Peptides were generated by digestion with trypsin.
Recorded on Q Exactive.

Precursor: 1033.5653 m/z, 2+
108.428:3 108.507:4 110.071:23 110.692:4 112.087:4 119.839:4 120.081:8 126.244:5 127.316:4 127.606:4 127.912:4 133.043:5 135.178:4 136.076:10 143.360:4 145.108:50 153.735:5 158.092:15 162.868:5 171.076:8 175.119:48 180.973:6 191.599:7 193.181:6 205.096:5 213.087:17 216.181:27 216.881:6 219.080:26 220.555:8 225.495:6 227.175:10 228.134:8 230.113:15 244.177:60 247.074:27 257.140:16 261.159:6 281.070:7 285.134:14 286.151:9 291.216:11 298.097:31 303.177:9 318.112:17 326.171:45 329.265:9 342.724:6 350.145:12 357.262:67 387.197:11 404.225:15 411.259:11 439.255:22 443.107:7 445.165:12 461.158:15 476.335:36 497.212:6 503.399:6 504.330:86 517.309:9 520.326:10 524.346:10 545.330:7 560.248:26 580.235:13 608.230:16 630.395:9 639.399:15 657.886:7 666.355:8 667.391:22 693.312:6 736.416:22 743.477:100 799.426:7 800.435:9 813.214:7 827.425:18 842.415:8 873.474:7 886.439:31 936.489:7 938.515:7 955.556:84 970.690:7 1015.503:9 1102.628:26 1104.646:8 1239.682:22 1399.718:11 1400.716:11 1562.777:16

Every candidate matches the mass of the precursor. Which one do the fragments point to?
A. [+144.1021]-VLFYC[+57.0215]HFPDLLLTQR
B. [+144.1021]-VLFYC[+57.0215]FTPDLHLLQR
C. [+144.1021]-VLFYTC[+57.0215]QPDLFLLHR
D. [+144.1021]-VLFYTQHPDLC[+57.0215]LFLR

Pick A, [+144.1021]-VLFYC[+57.0215]HFPDLLLTQR. Count of matched b and y ions: 16 for A, 11 for B, 7 for C and 8 for D.

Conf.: probable
Annotation: imm. H = 110.071, imm. R-NH3 = 112.087, imm. F = 120.081, imm. C(cam) = 133.043, imm. Y = 136.076, whole tag = 145.108, y1-NH3+ = 158.092, y1+ = 175.119, int PD = 213.087, a1+ = 216.181, int LL = 227.175, int TQ = 230.113, b1+ = 244.177, int HF-CO = 257.140, int LF = 261.159, int HF = 285.134, y2-NH3+ = 286.151, int C[+57.0215]H = 298.097, y2+ = 303.177, int PDL = 326.171, a2+ = 329.265, b2+ = 357.262, y3-NH3+ = 387.197, y3+ = 404.225, int PDLL = 439.255, int C[+57.0215]HF = 445.165, int YC[+57.0215]H = 461.158, a3+ = 476.335, int HFPD = 497.212, b3+ = 504.330, y4+ = 517.309, int FYC[+57.0215]H = 608.230, y5+ = 630.395, a4+ = 639.399, b4+ = 667.391, y6+ = 743.477, a5+ = 799.426, b5+ = 827.425, y8+ = 955.556, y9+ = 1102.628, y10+ = 1239.682, y11+ = 1399.718, y11+ 13C = 1400.716, y12+ = 1562.777